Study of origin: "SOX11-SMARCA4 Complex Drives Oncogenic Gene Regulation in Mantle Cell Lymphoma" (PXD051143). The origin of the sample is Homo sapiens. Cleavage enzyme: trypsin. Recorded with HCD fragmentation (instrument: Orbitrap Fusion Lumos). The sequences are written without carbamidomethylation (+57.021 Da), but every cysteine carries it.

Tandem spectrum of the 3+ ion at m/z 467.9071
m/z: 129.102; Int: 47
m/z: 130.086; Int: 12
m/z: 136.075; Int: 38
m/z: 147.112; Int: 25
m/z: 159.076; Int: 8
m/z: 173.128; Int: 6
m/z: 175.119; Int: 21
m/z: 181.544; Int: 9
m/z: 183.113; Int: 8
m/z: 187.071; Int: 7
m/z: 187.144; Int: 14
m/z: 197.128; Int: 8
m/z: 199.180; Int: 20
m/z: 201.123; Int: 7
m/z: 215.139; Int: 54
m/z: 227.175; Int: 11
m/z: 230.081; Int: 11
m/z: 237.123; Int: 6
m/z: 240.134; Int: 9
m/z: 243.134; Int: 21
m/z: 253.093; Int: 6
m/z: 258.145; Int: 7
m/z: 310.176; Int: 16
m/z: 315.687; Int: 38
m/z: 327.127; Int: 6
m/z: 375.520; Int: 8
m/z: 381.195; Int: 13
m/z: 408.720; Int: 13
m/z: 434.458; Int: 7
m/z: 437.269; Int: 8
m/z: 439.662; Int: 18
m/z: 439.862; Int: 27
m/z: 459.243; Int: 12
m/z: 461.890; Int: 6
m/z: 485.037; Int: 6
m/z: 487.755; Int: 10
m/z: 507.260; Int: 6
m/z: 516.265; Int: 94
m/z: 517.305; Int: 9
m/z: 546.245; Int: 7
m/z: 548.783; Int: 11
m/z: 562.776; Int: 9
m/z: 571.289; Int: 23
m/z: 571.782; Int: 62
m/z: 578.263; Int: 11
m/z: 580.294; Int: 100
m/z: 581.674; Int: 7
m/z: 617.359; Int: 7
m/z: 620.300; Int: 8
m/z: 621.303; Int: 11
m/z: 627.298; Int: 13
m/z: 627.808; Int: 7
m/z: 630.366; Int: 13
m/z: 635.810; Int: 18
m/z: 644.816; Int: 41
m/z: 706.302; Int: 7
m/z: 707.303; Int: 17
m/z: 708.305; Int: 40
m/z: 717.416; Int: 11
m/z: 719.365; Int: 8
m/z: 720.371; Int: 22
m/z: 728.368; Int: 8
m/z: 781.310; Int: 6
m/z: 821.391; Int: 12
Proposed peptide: LEQGGTADGLRER
Confidence: 99%
Modified residues: none
Elemental formula: C56H96N20O22
Backbone bonds with an ion: 8 of 12
Residues the ladder does not order: A7-D8, G9-E12
Explained peaks: [(175.119, "y1+ +R"), (630.366, "y5+"), (315.687, "y5++"), (408.720, "y7++ +AD"), (459.243, "y8++ +T"), (487.755, "y9++ +G"), (516.265, "y10++ +G"), (580.294, "y11++ +Q"), (644.816, "y12++ +E"), (243.134, "b2+ +LE"), (728.368, "y6-NH3+"), (507.260, "y10-H2O++"), (571.289, "y11-H2O++"), (571.782, "y11-NH3++"), (635.810, "y12-H2O++"), (215.139, "a2+"), (159.076, "int GT"), (187.071, "int AD")]